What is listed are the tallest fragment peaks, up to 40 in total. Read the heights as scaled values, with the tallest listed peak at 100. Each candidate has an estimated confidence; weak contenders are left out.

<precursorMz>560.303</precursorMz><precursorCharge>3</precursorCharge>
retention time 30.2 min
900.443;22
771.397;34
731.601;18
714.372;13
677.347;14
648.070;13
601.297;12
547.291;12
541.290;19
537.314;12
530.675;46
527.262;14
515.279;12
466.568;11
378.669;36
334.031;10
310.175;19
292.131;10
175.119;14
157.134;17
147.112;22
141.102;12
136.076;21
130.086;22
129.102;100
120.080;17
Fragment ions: 129.102 y1-H2O | 130.086 y1-NH3 | 136.076 imm. Y | 147.112 y1 | 310.175 y2 | 537.314 b5 | 601.297 y4 | 771.397 y6 | 900.443 y7
Assignment: KSHLAK(gg)EGLYQYK
Estimated confidence: very likely
Competing matches: K(gg)SHLAKEGLYQYK (long shot)
Chemical formula: C76H119N21O22
Calculated mass: 1677.8839 Da
Share of listed intensity explained: 48%
Backbone bonds with an ion: 6 of 12
Source protein: Eukaryotic translation initiation factor 3 subunit A (Eif3a, P23116)
Residues: 63-75
Species: Mus musculus

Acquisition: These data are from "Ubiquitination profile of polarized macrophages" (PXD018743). organism=Mus musculus. Recorded for this sample: material: macrophages; treatment: vehicle (PBS); extract: K-ε-GG ubiquitin remnant peptide enrichment. The digesting enzyme was trypsin. Spectra from Q Exactive, fragmentation method HCD.